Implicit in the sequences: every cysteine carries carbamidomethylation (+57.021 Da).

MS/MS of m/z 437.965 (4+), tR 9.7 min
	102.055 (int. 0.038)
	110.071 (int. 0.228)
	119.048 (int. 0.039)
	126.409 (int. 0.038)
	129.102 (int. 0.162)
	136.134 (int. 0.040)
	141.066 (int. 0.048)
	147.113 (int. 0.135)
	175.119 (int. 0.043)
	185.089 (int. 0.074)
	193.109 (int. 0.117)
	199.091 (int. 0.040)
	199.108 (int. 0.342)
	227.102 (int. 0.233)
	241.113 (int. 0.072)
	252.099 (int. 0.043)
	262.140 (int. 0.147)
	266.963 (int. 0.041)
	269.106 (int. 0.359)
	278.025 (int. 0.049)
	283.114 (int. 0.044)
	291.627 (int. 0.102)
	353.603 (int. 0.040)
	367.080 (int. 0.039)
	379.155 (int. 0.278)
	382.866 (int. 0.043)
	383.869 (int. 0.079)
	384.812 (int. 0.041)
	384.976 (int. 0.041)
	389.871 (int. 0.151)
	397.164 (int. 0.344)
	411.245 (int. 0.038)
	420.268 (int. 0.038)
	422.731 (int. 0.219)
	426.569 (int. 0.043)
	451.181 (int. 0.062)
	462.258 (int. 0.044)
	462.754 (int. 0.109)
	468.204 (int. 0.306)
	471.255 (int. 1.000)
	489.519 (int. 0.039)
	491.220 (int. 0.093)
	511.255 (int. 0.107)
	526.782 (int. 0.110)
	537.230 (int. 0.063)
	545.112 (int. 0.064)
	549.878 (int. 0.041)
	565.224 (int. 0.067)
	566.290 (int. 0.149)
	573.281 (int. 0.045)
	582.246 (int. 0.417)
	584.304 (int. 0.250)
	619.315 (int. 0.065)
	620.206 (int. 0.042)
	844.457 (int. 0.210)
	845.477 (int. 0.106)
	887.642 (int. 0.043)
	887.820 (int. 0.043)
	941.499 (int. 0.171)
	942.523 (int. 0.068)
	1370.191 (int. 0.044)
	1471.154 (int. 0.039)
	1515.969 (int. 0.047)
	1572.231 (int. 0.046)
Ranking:
#1 HMQANPEPPKKNN[Deamidated]DK 0.65
#2 HMQANPEPPKKN[Deamidated]NDK 0.30
Too few site-determining ions to place the modification firmly.
Protein: Ras suppressor protein 1 (RSU1, Q15404) | Protein positions: 249-263 | Species: Homo sapiens | Precursor neutral mass: 1747.831 Da
Assigned peaks (top candidate): E immonium (102.055); H immonium (110.071); y1-H2O (129.102); y1 (147.113); int(PE-CO) (199.108); int(PE) (227.102); a2 (241.113); y2 (262.140); b2 (269.106); b5-NH3^2+ (283.114); b5^2+ (291.627); b3-H2O (379.155); y10^3+ (389.871); b3 (397.164); y7^2+ (422.731); b4-NH3 (451.181); y8-H2O^2+ (462.258); b4 (468.204); y8^2+ (471.255); b5-NH3 (565.224); b5 (582.246); y10^2+ (584.304); y5 (619.315); y7 (844.457); y8 (941.499)

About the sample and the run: The sample under study is from Homo sapiens. Enzyme: trypsin. Peptides were fragmented with HCD.